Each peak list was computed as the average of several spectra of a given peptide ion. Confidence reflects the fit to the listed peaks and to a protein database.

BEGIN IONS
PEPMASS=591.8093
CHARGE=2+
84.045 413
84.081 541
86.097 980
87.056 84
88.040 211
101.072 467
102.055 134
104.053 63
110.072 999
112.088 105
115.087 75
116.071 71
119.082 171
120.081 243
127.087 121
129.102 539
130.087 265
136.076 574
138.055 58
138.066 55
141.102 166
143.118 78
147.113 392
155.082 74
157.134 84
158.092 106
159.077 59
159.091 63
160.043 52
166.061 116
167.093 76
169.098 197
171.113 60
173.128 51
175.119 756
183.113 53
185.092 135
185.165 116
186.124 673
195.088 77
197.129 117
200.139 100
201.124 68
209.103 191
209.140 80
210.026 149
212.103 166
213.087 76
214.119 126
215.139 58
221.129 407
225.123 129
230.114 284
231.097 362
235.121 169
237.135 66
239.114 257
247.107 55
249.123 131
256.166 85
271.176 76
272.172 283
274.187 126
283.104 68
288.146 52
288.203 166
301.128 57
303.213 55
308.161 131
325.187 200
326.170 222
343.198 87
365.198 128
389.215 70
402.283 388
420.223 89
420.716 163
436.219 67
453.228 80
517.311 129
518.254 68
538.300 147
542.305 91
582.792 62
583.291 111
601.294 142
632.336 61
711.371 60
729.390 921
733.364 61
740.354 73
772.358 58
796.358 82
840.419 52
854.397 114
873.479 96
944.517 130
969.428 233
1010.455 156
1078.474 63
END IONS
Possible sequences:
  E[-18.0106]LTQPDDVRK (99%)
Mods: cyclisation to pyroglutamate on E1 | Molecular formula: C50H83N15O18 | Theoretical neutral mass: 1181.6041 Da | Backbone bonds with an ion: 8 of 9 | Species: Escherichia coli | Order taken from the database: E1-L2
Ion assignments:
| m/z | ion |
|---|---|
| 147.11 | y1 |
| 303.21 | y2 |
| 402.28 | y3 |
| 517.31 | y4 |
| 632.34 | y5 |
| 729.39 | y6 |
| 365.20 | y6++ |
| 225.12 | b2 |
| 326.17 | b3 |
| 129.10 | y1-H2O |
| 130.09 | y1-NH3 |
| 711.37 | y6-H2O |
| 840.42 | y7-NH3 |
| 420.22 | y7-H2O++ |
| 420.72 | y7-NH3++ |
| 308.16 | b3-H2O |
| 436.22 | b4-H2O |
| 84.05 | a1 |
| 197.13 | a2 |
| 583.29 | precursor-NH3++ |
| 325.19 | internal-LTQ-H2O |
| 343.20 | internal-LTQ |
| 84.08 | imm. K-NH3 |
| 86.10 | imm. L/I |
| 88.04 | imm. D |
| 101.07 | imm. Q |
| 112.09 | imm. R-NH3 |

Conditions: The specimen is from Escherichia coli. Precursor fragmentation: HCD.